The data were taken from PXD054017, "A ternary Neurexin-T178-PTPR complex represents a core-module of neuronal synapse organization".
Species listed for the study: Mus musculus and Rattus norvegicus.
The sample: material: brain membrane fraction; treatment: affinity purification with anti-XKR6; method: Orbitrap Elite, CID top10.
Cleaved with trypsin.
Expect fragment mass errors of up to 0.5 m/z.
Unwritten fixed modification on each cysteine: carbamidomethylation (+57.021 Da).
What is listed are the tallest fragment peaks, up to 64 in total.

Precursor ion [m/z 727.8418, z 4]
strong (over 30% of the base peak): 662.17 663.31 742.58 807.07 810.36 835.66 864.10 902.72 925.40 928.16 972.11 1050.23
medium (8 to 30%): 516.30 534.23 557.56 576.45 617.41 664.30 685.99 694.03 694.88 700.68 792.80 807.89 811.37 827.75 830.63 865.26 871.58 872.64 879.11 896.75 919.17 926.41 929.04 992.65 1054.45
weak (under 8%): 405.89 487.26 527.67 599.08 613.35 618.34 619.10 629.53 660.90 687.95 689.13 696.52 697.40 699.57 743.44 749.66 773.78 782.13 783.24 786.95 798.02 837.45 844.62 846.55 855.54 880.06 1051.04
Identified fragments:
y6 534.23
y7 +E 663.31
y8 +F 810.36
y9 +D 925.40
y10 +E 1054.45
b5 613.35
b11^2+ 685.99
b12^2+ +L 742.58
b13^2+ +E 807.07
b14^2+ +G 835.66
b14^3+ 557.56
b15^2+ +G 864.10
b15^3+ 576.45
b16^2+ +Q 928.16
b17^2+ +E 992.65
b17^3+ 662.17
b18^2+ +D 1050.23
b18^3+ 700.68
b24^3+ 902.72
y6-H2O 516.30
b16-H2O^2+ 919.17
y7 iso1 664.30
y8 iso1 811.37
y9 iso1 926.41
Candidates:
1. LEKEIETYHNLLEGGQEDFES[+27.9949]SGAGK, probability 0.45
2. LEKEIETYHNLLEGGQEDFESS[+27.9949]GAGK, probability 0.45
Too few site-determining ions to place the modification firmly.
Source protein: Keratin, type I cytoskeletal 9 (KRT9, P35527)
Residues: 447-472